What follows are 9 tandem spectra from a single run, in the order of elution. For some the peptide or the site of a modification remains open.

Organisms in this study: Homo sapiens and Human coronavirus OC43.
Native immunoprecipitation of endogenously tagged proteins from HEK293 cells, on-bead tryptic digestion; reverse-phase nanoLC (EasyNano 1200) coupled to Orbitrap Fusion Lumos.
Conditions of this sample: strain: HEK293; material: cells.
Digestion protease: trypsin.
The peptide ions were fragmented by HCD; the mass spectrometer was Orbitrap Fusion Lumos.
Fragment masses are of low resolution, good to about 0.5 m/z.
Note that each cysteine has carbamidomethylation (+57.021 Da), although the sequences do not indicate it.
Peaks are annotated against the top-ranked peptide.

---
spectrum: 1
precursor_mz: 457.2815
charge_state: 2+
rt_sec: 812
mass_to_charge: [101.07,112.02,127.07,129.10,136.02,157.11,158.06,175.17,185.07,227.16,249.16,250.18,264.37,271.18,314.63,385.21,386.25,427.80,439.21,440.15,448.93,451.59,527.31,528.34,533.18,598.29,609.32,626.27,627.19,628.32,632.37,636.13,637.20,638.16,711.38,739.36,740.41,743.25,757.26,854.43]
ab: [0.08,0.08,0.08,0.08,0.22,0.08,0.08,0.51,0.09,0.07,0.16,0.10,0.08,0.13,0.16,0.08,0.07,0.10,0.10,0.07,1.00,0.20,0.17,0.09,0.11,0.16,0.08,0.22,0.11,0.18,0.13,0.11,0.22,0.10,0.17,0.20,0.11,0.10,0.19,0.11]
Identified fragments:
175.17 → y1 +R
628.32 → y5
314.63 → y5(2+)
757.26 → y6 +E
527.31 → b4
264.37 → b4(2+)
626.27 → b5 +V
739.36 → b6 +L
157.11 → y1-18
158.06 → y1-17
271.18 → y2-17
609.32 → b5-17
129.10 → a1
627.19 → b5 isotope
740.41 → b6 isotope
Best candidate: RELQVLR, confident
Chemical formula: C39H72N14O11

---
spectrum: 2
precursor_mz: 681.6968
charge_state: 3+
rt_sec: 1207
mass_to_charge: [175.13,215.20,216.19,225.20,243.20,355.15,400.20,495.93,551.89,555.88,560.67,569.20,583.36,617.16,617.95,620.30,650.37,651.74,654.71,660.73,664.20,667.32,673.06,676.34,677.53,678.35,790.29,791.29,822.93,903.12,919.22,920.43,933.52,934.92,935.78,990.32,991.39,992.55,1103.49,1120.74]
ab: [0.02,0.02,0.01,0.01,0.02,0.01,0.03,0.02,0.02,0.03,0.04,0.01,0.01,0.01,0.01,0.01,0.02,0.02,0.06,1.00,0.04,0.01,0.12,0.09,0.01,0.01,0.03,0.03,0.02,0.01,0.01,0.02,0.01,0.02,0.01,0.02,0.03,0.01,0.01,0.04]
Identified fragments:
400.20 → y3 +PQR
555.88 → y10(2+)
Best candidate: RLQSAM(+15.99)TEGGVVLREPQR, fairly confident
Chemical formula: C84H147N29O28S

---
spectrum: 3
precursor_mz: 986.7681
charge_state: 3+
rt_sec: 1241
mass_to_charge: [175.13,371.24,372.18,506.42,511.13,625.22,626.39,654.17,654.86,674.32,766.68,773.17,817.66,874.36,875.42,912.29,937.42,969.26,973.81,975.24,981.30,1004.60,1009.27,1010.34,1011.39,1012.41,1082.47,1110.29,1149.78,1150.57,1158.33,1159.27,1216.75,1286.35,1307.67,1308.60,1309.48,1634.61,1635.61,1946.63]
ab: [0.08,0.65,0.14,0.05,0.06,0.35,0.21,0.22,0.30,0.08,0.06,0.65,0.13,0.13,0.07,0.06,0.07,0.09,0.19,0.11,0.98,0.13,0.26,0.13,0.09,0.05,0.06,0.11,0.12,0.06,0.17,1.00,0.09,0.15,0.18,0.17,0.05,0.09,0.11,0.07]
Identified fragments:
175.13 → y1 +R
371.24 → y3 +PV
674.32 → y6 +TSD
773.17 → y7 +V
874.36 → y8 +T
506.42 → y9(2+) +H
1082.47 → y10 +A
1307.67 → y12 +PQ
654.17 → y12(2+)
1158.33 → y21(2+)
1110.29 → b11
766.68 → y21-18(3+)
511.13 → b5-17
625.22 → b6-18
817.66 → b15-17(2+) or b15-18(2+)
1149.78 → y21-18(2+) or y21-17(2+)
372.18 → y3 isotope
875.42 → y8 isotope
1308.60 → y12 isotope
Best candidate: QPSSQDPPDASHCEDPQAHTVTSDPVR, fairly confident
Chemical formula: C120H184N38O48S

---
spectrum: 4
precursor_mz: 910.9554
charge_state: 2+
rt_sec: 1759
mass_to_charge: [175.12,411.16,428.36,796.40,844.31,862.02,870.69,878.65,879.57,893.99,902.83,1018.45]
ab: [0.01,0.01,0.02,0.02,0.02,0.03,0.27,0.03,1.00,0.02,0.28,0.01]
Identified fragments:
175.12 → y1 +R
428.36 → y4 +PVG
844.31 → b7-17
902.83 → precursor-17(2+)
Best candidate: QRENYLGNSLM(+15.99)APVGR, tentative

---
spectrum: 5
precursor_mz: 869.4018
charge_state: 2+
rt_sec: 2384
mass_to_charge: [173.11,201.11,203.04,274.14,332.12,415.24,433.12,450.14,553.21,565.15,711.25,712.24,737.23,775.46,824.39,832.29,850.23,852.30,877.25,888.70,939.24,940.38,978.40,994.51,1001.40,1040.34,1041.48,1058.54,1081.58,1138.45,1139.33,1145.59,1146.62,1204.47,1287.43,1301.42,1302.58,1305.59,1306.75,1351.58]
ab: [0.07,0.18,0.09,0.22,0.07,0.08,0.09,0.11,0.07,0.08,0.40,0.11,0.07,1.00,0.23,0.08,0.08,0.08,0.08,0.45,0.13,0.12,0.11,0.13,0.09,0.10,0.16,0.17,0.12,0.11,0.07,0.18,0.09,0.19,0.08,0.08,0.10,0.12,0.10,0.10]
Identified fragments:
450.14 → y3 +QM(+15.99)R
775.46 → y6 +PID
1001.40 → y8 +IL
1058.54 → y9 +G
1145.59 → y10 +S
1305.59 → y11 +C
201.11 → b2 +AE
332.12 → b3 +M
433.12 → b4 +T
737.23 → b7 +CSG
850.23 → b8 +I
1041.48 → y9-17
415.24 → b4-18
832.29 → b8-18
173.11 → a2
1146.62 → y10 isotope
1306.75 → y11 isotope
Best candidate: AEMTCSGILPIDQM(+15.99)R, confident
Chemical formula: C70H120N20O25S3

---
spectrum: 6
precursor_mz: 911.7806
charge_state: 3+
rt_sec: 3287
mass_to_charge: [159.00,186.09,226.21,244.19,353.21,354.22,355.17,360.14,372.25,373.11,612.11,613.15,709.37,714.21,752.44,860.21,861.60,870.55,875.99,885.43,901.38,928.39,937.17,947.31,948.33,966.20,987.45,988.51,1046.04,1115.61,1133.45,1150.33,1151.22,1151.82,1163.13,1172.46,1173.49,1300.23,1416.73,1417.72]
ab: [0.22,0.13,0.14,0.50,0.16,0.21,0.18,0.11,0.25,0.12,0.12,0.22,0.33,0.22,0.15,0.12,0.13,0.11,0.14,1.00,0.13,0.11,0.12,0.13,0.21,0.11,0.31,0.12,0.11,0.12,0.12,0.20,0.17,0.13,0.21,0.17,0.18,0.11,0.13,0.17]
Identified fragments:
244.19 → y2 +PK
372.25 → y3 +Q
987.45 → y9
1115.61 → y10 +Q
1416.73 → y13 +PFG
709.37 → y13(2+)
752.44 → y14(2+) +S
885.43 → y17(2+) +PPA
928.39 → y18(2+) +S
186.09 → b2 +NA
226.21 → y2-18
354.22 → y3-18
875.99 → y17-18(2+)
860.21 → b8-18
947.31 → b9-18
948.33 → b9-17
714.21 → y6 or b7-17
1172.46 → y11 or b23-18(2+)
159.00 → Imm-W
988.51 → y9 isotope
Best candidate: NASGQSWFSPPASPFGQSSVQTIQPK, fairly confident
Chemical formula: C122H181N33O39

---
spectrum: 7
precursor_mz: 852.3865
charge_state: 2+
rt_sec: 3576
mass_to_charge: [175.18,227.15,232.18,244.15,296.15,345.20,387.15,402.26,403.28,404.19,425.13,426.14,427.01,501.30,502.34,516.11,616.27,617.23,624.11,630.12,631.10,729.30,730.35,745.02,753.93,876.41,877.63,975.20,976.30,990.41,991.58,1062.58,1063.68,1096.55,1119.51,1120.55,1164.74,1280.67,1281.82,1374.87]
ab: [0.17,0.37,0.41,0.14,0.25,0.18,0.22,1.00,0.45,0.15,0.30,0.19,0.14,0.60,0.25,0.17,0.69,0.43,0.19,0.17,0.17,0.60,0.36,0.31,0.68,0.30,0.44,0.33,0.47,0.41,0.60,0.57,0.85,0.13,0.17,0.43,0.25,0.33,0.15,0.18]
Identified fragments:
175.18 → y1 +R
232.18 → y2 +G
345.20 → y3 +L
402.26 → y4 +G
501.30 → y5 +V
616.27 → y6 +D
729.30 → y7 +L
876.41 → y8 +F
990.41 → y9 +N
1119.51 → y10 +E
296.15 → b3 +(-17.03)-QSP
425.13 → b4 +E
975.20 → b8
502.34 → y5 isotope
730.35 → y7 isotope
Best candidate: (-17.03)-QSPECENFLDVGLGR, confident
Chemical formula: C72H110N20O26S

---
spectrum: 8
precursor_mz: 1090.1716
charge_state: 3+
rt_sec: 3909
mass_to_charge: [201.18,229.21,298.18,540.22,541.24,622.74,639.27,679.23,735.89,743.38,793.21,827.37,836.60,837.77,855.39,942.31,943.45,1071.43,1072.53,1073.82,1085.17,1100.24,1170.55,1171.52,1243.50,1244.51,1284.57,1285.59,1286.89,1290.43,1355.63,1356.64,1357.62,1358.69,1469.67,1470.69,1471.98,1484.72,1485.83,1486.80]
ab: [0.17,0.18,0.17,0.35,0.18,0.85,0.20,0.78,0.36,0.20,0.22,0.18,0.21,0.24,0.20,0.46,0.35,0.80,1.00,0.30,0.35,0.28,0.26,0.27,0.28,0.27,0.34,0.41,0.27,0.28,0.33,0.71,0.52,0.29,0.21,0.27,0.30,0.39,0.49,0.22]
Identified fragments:
540.22 → y4
639.27 → y5 +V
855.39 → y7 +SE
942.31 → y8 +S
1170.55 → y10 +VE
1284.57 → y11 +N
1355.63 → y12 +A
1484.72 → y13 +E
229.21 → b2 +DL
1243.50 → b11
622.74 → b11(2+)
1356.64 → b12 +L
679.23 → b12(2+)
1469.67 → b13 +I
793.21 → b14(2+) +D
836.60 → b15(2+) +S
827.37 → b15-18(2+)
201.18 → a2
1071.43 → b9 or y9
1244.51 → b11 isotope
1357.62 → b12 isotope
Best candidate: DLAM(+15.99)MIHDQGDLIDSIEANVESSEVHVER, tentative; else DLAMM(+15.99)IHDQGDLIDSIEANVESSEVHVER, tentative
Localization is not certain.

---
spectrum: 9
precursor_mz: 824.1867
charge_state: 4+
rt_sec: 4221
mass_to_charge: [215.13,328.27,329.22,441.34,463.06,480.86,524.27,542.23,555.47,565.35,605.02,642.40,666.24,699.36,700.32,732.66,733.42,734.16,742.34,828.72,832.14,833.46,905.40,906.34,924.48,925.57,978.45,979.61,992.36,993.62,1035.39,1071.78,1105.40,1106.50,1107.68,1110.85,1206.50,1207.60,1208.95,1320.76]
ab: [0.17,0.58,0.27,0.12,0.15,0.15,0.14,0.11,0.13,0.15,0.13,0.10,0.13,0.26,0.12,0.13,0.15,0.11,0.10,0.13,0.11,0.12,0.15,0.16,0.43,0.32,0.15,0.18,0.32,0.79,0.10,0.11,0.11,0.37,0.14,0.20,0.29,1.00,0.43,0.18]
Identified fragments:
699.36 → y7
924.48 → y9 +PQ
565.35 → b6
666.24 → b7 +T
978.45 → b10 +PSQ
555.47 → b11(2+) +M
605.02 → b12(2+) +V
700.32 → y7 isotope
925.57 → y9 isotope
Best candidate: VPVVGITPSQMVANAFCSAAQLQPQPATLLGK, tentative